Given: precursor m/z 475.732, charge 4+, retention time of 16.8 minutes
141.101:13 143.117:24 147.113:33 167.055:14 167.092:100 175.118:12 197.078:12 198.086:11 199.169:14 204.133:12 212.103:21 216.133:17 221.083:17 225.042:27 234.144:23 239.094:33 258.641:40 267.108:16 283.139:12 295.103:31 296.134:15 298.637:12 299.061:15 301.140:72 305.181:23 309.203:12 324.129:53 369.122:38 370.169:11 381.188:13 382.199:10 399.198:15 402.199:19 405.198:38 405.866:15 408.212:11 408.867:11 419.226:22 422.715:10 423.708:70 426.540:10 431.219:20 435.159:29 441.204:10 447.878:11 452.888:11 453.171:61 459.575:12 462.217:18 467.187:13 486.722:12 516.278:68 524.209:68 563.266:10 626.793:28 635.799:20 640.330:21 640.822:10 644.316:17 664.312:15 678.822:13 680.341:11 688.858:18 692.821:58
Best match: H[+57.0215]EEAPGHRPTTNPNASK
Match confidence: 35%
Other possibilities: [+57.0215]-HEEAPGHRPTTNPNASK (confidence 35%); anything else (confidence 30%)
The peaks do not settle the modification site.
Precursor neutral mass: 1898.899 Da
Matched peaks (top candidate):
141.101 13 ?
143.117 24 ?
147.113 33 y_1
167.055 14 ?
167.092 100 a_1
175.118 12 ?
197.078 12 ?
198.086 11 ?
199.169 14 ?
204.133 12 ?
212.103 21 int(NP)
216.133 17 y_2-H2O
221.083 17 ?
225.042 27 ?
234.144 23 y_2
239.094 33 ?
258.641 40 y_5²⁺
267.108 16 ?
283.139 12 int(PNA)
295.103 31 ?
296.134 15 a_2
298.637 12 ?
299.061 15 ?
301.140 72 ?
305.181 23 y_3
309.203 12 ?
324.129 53 b_2
369.122 38 ?
370.169 11 int(PNAS)
381.188 13 ?
382.199 10 ?
399.198 15 ?
402.199 19 y_4-NH3
405.198 38 ?
405.866 15 ?
408.212 11 y_11³⁺
408.867 11 ?
419.226 22 y_4
422.715 10 ?
423.708 70 ?
426.540 10 ?
431.219 20 ?
435.159 29 b_3-H2O
441.204 10 ?
447.878 11 ?
452.888 11 ?
453.171 61 b_3
459.575 12 y_13³⁺
462.217 18 b_12³⁺
467.187 13 ?
486.722 12 ?
516.278 68 y_5
524.209 68 b_4
563.266 10 ?
626.793 28 b_11-H2O²⁺
635.799 20 b_11²⁺
640.330 21 y_12²⁺
640.822 10 ?
644.316 17 ?
664.312 15 ?
678.822 13 ?
680.341 11 y_13-NH3²⁺
688.858 18 y_13²⁺
692.821 58 b_12²⁺

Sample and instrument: The digest was prepared with trypsin. Fragmentation technique: HCD.